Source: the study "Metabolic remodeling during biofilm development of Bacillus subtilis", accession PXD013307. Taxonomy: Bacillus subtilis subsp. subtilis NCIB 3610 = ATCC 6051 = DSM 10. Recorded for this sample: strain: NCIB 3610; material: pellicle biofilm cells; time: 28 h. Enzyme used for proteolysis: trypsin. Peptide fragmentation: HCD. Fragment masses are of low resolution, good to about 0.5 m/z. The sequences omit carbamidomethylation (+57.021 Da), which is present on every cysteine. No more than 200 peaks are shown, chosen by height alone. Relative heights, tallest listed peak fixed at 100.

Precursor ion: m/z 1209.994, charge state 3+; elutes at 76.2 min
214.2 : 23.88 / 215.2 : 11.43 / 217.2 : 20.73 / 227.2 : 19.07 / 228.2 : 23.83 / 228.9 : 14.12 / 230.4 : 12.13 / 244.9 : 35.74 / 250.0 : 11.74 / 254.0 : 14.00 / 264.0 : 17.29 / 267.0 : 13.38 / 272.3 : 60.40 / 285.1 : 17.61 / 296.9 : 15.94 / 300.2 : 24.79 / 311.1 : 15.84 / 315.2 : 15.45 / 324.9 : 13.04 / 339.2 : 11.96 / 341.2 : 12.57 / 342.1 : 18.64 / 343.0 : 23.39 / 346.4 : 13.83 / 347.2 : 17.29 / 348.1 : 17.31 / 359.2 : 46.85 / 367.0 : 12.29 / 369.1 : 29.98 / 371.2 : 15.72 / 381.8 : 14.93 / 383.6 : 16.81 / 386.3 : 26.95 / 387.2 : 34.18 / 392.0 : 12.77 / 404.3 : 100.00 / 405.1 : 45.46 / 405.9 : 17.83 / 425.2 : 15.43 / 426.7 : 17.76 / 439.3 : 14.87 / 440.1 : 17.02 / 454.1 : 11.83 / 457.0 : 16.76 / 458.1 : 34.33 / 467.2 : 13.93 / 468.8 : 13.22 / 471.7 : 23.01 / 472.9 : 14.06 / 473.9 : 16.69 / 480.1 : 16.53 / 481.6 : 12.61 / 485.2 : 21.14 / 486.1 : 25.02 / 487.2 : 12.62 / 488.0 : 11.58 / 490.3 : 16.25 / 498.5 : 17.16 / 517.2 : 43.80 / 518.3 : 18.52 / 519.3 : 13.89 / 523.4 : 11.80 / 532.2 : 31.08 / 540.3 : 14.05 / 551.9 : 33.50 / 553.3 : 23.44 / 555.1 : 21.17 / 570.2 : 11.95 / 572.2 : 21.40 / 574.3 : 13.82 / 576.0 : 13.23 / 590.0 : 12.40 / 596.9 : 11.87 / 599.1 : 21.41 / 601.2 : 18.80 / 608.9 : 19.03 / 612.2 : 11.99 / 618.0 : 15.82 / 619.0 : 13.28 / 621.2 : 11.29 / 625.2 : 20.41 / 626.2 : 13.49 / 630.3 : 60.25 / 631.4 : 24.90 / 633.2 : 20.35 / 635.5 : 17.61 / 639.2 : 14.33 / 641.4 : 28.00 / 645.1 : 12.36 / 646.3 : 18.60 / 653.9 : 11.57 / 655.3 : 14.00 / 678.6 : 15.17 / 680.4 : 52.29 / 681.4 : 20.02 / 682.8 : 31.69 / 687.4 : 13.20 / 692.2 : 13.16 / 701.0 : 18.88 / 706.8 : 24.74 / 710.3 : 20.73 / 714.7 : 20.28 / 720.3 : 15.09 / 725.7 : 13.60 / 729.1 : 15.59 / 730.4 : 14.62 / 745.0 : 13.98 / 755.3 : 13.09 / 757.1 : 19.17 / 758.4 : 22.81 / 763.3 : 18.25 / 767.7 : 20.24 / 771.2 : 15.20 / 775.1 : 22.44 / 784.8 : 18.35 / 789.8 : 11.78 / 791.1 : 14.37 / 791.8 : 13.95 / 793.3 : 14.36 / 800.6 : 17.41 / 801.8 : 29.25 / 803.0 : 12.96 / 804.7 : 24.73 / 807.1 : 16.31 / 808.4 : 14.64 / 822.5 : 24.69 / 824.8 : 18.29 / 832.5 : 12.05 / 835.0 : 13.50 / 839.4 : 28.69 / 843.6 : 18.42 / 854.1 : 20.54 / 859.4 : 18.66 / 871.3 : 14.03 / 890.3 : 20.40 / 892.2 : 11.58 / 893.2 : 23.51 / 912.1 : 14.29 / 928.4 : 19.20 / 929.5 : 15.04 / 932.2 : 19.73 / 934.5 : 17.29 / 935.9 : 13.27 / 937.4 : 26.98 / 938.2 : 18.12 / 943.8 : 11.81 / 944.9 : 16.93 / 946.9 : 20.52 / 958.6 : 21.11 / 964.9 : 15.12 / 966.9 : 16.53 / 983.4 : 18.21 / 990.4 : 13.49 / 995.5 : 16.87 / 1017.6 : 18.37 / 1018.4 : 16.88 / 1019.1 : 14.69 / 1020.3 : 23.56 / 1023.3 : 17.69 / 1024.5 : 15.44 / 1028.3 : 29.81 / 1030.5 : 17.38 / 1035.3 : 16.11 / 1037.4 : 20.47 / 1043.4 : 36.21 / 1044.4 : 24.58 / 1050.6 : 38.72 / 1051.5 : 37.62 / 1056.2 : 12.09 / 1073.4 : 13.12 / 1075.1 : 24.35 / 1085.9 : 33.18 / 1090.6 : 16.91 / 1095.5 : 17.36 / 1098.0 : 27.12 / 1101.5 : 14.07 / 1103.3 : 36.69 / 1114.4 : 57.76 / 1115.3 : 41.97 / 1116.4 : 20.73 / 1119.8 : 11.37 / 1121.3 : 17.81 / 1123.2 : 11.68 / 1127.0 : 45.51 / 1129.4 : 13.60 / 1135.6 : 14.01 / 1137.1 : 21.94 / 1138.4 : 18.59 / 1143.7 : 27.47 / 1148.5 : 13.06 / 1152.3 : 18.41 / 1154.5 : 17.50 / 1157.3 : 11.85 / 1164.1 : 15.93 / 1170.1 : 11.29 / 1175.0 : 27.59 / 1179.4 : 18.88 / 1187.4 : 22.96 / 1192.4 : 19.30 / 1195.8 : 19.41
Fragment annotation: 404.3 -> y4 | 517.2 -> y5 +I | 630.3 -> y6 +L | 928.4 -> y9 +QAV | 1043.4 -> y10 +D | 1114.4 -> y11 +A | 1123.2 -> y21²⁺ | 343.0 -> b3 +KVN[Deamidated] | 440.1 -> b4 +P | 553.3 -> b5 +I | 839.4 -> b8 +QSA | 518.3 -> y5+i | 631.4 -> y6+i | 1044.4 -> y10+i | 1115.3 -> y11+i
ID: KVN[Deamidated]PIQSAVISTGSFIADNPFNVIADQAVLIGTAR (long shot, 15%); else KVNPIQSAVISTGSFIADNPFN[Deamidated]VIADQAVLIGTAR (long shot, 10%); else KVNPIQSAVISTGSFIADNPFNVIADQAVLIGTAR picked at isotope +1 (long shot, 10%)